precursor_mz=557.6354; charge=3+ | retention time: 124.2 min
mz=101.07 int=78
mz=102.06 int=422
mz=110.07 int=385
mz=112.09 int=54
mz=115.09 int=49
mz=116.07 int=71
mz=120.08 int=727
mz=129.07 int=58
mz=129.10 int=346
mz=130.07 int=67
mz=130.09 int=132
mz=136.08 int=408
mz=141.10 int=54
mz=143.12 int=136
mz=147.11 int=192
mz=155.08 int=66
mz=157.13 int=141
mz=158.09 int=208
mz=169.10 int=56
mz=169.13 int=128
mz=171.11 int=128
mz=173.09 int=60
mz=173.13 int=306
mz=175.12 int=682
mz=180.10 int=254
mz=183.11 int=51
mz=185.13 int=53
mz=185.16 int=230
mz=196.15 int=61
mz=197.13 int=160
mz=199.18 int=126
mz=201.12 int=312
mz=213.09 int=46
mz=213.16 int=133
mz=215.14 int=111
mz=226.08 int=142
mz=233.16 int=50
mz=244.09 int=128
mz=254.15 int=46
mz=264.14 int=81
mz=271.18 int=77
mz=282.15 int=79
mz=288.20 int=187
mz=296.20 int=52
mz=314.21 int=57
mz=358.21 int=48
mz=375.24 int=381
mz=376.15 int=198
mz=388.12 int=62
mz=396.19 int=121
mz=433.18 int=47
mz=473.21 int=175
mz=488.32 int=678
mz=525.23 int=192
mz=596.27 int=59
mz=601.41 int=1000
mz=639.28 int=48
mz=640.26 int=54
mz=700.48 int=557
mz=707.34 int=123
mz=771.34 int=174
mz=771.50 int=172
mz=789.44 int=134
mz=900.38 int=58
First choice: LM(ox)DPPSNEAVLLSIR (confident)
Elemental formula: C72H123N19O24S; Theoretical neutral mass: 1669.8709 Da; From protein: ATP-dependent DNA/RNA helicase DHX36 (DHX36, Q9H2U1); Protein positions: 658-672
Interpreted peaks:
y5+: 601.41
y1+: 175.12
y4+: 488.32
y6+: 700.48
Imm-E: 102.06
y3+: 375.24
y1-NH3+: 158.09
b3+: 376.15
internal PPSNE: 525.23
y2+: 288.20
b4+: 473.21
b7+: 771.34
y7+: 771.50
b2-CH4SO+: 197.13
b7-CH4SO+: 707.34
internal PPSN: 396.19
internal PPS-H2O: 264.14
internal PPS: 282.15
y2-NH3+: 271.18
internal PPSNEA: 596.27
b8+: 900.38
internal LLS: 314.21
Imm-R-NH3: 112.09
internal LLS-H2O: 296.20
y3-NH3+: 358.21
b6-H2O+: 639.28

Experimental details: The sample was sourced from Homo sapiens. Sample details: strain: HUVEC (primary human umbilical vein endothelial cells); material: endothelial cells; treatment: interleukin 1-beta; extract: nuclear protein fraction; method: label-free DDA, Q Exactive. Protease: trypsin. Precursors were fragmented using HCD.